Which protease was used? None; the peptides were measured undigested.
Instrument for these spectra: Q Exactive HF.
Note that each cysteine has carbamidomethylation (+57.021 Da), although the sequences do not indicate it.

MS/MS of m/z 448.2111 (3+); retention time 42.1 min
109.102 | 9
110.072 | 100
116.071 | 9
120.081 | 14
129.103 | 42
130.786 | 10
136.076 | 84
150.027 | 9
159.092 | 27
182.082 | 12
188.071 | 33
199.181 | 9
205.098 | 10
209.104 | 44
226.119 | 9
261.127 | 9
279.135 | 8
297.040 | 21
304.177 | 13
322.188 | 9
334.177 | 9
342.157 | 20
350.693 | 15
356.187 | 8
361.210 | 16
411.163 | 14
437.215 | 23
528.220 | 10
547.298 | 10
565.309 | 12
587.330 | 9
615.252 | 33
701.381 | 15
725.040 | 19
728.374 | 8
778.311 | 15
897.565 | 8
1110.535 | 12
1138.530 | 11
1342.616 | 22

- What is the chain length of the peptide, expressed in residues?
  11 residues in total.

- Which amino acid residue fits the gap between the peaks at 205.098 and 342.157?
  The interval measures 137.059 and matches histidine (H), residue mass 137.059.

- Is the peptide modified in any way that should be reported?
  No, none to report.

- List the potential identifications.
  1) HALDKYSGEHW (99%)

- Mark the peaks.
  H immonium: 110.072
Y immonium: 136.076
W immonium: 159.092
y1: 205.098
b2: 209.104
b3-H2O: 304.177
b3: 322.188
y2: 342.157
int. SGEH: 411.163
b4: 437.215
y4: 528.220
b5-H2O: 547.298
b5: 565.309
y5: 615.252
b6: 728.374
y6: 778.311
a10: 1110.535
b10: 1138.530
prec: 1342.616